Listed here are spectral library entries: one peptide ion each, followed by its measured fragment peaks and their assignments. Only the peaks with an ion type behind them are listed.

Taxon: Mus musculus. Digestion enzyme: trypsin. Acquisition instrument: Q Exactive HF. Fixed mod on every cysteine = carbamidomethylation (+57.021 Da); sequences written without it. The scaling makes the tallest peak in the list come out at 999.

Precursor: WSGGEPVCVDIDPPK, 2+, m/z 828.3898
129.102 33 y1-H2O
130.086 22 y1-NH3
147.113 49 y1
159.092 311 imm W
169.134 76 PV-CO internal
184.073 15 SGG-H2O internal
187.071 60 GE internal
195.112 19 PP internal
197.128 28 PV internal
202.082 26 SGG internal
226.155 43 y2-H2O
232.111 18 VC-CO internal
244.092 28 GGE internal
244.165 228 y2
246.123 36 a2
260.107 41 VC internal
274.118 44 b2
313.125 25 b3-H2O
323.210 36 y3-H2O
331.124 60 SGGE internal
341.218 999 y3
357.159 105 PVC internal
375.133 66 CVD internal
388.159 21 b4
489.207 38 a5
517.203 42 b5
569.329 29 y5
571.253 136 PVCVD internal
684.351 100 y6
783.429 36 y7
943.454 126 y8
1139.573 318 y10
1382.656 23 y13
1469.681 18 y14
Match confidence: 0.99

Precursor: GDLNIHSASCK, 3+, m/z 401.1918
84.081 90 imm K-NH3
86.097 999 imm L/I
87.056 17 imm N
88.040 48 imm D
110.072 172 imm H
129.102 97 y1-H2O
130.086 42 y1-NH3
133.043 18 imm C(cam)
145.061 58 a2
147.113 54 y1
173.056 49 b2
307.143 41 y2
336.150 61 y6-H2O²⁺
392.689 12 y7-H2O²⁺
394.179 19 y3
465.212 22 y4
552.246 99 y5
689.305 139 y6
Match confidence: 0.99